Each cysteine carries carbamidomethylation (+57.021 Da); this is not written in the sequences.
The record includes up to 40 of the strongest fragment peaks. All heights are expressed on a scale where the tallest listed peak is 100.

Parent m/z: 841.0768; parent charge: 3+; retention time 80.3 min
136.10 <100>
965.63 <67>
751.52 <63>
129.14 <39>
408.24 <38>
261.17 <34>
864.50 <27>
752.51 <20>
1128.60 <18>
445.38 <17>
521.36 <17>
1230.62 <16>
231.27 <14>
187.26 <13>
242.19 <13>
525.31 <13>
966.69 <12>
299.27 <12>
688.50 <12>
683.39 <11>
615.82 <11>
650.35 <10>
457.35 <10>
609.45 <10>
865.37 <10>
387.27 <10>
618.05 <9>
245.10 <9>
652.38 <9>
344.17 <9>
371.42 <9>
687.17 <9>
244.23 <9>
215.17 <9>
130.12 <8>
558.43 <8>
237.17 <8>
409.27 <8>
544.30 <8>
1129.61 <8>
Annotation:
261.17  y2
408.24  y3
521.36  y4
650.35  y5
751.52  y6
864.50  y7
965.63  y8
1128.60  y9
242.19  b2
344.17  b6++
558.43  b10++
1230.62  b11
615.82  b11++
129.14  y1-H2O
244.23  y2-NH3
688.50  b12-H2O++
136.10  immonium Y
409.27  y3 iso1
752.51  y6 iso1
865.37  y7 iso1
966.69  y8 iso1
1129.61  y9 iso1
Ranking:
1. LKETTNNGQEDYYTITELFNK	very strong, 99%
Modified residues: none | Molecular formula: C111H169N27O40 | Calculated monoisotopic mass: 2520.2020 Da | Organism: Salmonella phage | Measured neutral mass: 2520.209 Da

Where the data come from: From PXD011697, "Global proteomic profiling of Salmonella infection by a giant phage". The sample comes from Salmonella phage SPN3US. Sample conditions: material: cells; medium: M9CA medium with glucose. The protease here was trypsin. Data were collected on Orbitrap Fusion Lumos. The fragment scans are low resolution (about ±0.5 m/z).